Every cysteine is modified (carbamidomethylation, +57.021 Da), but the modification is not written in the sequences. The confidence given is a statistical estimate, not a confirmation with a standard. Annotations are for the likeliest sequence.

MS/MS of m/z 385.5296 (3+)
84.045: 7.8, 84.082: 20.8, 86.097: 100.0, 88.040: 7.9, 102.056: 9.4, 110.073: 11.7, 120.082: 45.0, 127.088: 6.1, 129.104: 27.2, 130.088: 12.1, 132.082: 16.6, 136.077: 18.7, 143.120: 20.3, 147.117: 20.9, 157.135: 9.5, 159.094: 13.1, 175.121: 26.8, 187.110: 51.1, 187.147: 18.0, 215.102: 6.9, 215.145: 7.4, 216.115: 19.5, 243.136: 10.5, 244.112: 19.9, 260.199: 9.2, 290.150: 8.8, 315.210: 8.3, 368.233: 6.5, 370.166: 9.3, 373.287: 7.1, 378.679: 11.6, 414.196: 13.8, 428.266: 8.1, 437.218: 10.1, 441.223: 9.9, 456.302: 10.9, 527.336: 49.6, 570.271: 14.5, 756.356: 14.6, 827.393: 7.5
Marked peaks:
- 175.121: y1
- 441.223: y3
- 570.271: y4
- 756.356: y5
- 378.679: y5 2+
- 827.393: y6
- 414.196: y6 2+
- 215.102: b2
- 370.166: y5-NH3 2+
- 88.040: a1
- 187.110: a2
- 84.045: imm E-H2O
- 86.097: imm L/I
- 102.056: imm E
- 110.073: imm H
- 159.094: imm W
Top hit: DVLAWEHER, secure
Mass error: +13.3 ppm | Backbone bonds with an ion: 6 of 8 | Taxon: Homo sapiens | Neutral mass: 1153.567 Da | Residues whose order the peaks leave open: D1-V2, H7-E8

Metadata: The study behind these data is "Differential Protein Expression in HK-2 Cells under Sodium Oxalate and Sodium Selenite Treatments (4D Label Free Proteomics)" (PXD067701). The sample under study is from Homo sapiens. Proteins were digested with trypsin. Fragmentation was carried out by HCD, with Q Exactive as the instrument.